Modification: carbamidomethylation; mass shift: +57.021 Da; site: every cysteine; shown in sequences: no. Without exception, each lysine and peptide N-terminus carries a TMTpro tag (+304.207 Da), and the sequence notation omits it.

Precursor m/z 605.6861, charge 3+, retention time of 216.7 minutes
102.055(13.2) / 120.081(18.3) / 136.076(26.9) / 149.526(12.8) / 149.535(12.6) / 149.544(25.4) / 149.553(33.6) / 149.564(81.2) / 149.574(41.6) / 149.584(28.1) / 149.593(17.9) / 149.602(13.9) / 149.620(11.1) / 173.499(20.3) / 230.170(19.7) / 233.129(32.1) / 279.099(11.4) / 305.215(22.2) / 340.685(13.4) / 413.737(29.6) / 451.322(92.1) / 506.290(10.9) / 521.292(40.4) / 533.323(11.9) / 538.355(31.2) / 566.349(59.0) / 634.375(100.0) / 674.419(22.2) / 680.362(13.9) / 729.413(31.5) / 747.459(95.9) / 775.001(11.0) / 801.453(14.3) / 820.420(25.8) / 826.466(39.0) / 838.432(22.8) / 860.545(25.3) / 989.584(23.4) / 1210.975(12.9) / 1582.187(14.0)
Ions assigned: 634.375 is b3; 747.459 is b4; 451.322 is y1; 566.349 is y2; 521.292 is b2; 826.466 is y4; 729.413 is y3; 413.737 is y4^2; 136.076 is imm Y; 860.545 is b5; 989.584 is b6; 305.215 is tag ion; 102.055 is imm E; 279.099 is YN[Deamidated] internal
Hits:
* TDLLLEPYN[Deamidated]K	high
PTMs: deamidation on N9
Monoisotopic mass: 1814.0323 Da
Precursor mass error: +2.3 ppm
Bonds covered: 8 of 9
Protein match: Myosin-9 (Myh9, Q8VDD5)
Location: 290-299
Organism: Mus musculus
Neutral mass: 1814.036 Da
Order not shown by the fragments: T1-D2

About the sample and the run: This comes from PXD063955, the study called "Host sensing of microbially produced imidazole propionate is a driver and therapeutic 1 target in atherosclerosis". The sample comes from Mus musculus. The protein sample was treated with trypsin for digestion. Instrument used: Orbitrap Fusion. Fragmentation used: HCD.